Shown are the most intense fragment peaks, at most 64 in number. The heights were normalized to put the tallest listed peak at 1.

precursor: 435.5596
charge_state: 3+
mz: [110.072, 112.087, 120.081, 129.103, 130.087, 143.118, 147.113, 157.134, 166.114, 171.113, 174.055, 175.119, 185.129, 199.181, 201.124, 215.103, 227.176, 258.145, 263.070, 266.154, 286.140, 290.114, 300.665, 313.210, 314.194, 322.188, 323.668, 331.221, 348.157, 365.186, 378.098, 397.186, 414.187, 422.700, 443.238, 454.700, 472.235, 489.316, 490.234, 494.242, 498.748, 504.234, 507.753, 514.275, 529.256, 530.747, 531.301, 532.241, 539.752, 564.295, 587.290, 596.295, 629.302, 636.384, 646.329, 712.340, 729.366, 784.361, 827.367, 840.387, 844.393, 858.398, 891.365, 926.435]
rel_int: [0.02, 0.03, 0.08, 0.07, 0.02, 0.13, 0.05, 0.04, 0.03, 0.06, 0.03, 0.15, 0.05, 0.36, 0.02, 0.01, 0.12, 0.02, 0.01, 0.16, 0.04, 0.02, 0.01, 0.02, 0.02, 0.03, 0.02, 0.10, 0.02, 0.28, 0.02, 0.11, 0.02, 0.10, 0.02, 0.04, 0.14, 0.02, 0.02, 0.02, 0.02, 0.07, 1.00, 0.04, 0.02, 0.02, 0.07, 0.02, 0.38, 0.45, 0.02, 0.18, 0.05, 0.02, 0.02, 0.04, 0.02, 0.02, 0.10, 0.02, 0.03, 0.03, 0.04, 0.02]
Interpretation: LIFSN[Deamidated]PFYFR
Assignment confidence: 0.98
Chemical formula: C66H89N13O15
Mass error: -2.4 ppm
Matched intensity: 38%
Backbone bonds with an ion: 6 of 9
Measured neutral mass: 1303.657 Da
Fragment ions:
y8++: 539.752
a2: 199.181
y5++: 365.186
y9++: 596.295
y1: 175.119
b2: 227.176
y6-NH3: 827.367
y6++: 422.700
immonium F: 120.081
y5-NH3: 712.340
y6: 844.393
y2: 322.188
immonium R-NH3: 112.087
y8-H2O++: 530.747
y6-NH3++: 414.187
y5: 729.366
y9-H2O++: 587.290

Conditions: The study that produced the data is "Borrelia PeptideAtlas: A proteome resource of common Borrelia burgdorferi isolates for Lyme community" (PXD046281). Organism: Borreliella burgdorferi. The sample: run type: fraction series; strain: B31-5A4; extract: total proteome, high pH reversed-phase fractionation; fraction: fraction 11.